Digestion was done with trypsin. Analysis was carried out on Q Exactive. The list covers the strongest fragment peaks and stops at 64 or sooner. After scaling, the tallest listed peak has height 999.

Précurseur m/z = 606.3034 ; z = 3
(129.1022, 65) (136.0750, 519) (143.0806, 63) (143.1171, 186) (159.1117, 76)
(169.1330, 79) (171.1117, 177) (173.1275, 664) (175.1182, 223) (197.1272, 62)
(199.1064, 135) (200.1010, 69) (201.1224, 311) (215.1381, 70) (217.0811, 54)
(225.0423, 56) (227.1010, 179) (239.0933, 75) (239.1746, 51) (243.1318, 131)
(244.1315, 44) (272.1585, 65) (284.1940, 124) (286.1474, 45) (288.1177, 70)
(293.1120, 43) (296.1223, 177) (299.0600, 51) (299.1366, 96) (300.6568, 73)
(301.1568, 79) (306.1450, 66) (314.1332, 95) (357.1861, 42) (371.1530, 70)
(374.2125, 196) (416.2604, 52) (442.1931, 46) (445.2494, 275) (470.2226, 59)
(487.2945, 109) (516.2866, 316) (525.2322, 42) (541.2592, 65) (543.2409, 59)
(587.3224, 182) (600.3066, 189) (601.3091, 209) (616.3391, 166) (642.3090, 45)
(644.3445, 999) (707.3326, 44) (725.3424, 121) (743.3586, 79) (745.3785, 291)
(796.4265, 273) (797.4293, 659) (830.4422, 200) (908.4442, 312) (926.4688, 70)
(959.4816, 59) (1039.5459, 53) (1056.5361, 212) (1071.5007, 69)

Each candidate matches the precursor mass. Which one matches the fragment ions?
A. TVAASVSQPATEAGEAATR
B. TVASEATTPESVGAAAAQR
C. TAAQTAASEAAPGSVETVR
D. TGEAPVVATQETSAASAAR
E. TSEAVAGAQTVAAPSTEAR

Candidate B: TVASEATTPESVGAAAAQR.

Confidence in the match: 99%
Interpreted peaks: y1 175.1182; y3 374.2125; y4 445.2494; y5 516.2866; y6 587.3224; y7 644.3445; y9 830.4422; y10 959.4816; y11 1056.5361; b2 201.1224; b3 272.1585; y2-NH3 286.1474; y3-NH3 357.1861; b5-H2O 470.2226; b6-H2O 541.2592; b7-H2O 642.3090; b8-H2O 743.3586; a2 173.1275; int(VA-CO) 143.1171; int(VA) 171.1117; int(TP) 199.1064; int(AQ) 200.1010; int(SE) 217.0811; int(PE) 227.1010; int(ASE) 288.1177; int(PES-H2O) 296.1223; int(PES) 314.1332
Further peaks fit a co-eluting peptide: AAYYEEAGALR [z=2] - b2 143.0806; b3 306.1450; y4 416.2604; y5 487.2945; y6 616.3391; y7 745.3785; y8 908.4442; y9 1071.5007